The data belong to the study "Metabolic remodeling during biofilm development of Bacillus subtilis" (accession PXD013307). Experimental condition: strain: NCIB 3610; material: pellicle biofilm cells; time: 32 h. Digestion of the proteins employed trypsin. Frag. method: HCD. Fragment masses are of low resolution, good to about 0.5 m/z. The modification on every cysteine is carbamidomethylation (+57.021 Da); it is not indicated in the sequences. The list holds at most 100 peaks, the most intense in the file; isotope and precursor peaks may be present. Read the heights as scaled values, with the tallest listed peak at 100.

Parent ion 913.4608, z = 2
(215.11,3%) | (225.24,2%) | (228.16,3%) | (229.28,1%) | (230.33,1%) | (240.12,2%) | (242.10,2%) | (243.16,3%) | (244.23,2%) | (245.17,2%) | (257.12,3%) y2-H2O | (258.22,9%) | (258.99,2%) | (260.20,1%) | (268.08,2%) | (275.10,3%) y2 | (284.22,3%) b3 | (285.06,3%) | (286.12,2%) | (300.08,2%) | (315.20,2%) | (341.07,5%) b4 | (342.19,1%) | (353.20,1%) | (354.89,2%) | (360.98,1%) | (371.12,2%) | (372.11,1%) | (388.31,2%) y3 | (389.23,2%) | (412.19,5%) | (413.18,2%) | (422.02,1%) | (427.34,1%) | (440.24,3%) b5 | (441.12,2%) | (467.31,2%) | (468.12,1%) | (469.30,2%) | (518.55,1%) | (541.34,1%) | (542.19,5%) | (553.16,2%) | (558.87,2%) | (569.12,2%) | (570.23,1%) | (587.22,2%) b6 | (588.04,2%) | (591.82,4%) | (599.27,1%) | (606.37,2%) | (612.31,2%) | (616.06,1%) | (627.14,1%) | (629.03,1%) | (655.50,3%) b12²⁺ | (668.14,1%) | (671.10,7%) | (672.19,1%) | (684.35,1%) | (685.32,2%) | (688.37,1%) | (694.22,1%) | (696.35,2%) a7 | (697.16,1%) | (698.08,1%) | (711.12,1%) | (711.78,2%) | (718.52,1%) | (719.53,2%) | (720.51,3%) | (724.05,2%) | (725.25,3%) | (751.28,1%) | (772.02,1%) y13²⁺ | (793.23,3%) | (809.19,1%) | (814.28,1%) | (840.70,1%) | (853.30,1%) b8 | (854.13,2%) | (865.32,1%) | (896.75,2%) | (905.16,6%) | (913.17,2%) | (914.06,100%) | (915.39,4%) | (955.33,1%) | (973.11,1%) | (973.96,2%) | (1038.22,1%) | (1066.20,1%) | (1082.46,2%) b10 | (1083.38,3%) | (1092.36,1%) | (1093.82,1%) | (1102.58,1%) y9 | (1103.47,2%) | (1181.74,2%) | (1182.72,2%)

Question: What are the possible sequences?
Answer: PGEGVFHETQVQELQK
Confidence in the match: 0.99
Runners-up: nothing close

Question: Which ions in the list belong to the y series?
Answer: y2, y3, y9 and y13.

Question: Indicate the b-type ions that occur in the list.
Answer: b3, b4, b5, b6, b8, b10 and b12.

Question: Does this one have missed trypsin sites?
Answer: There are none.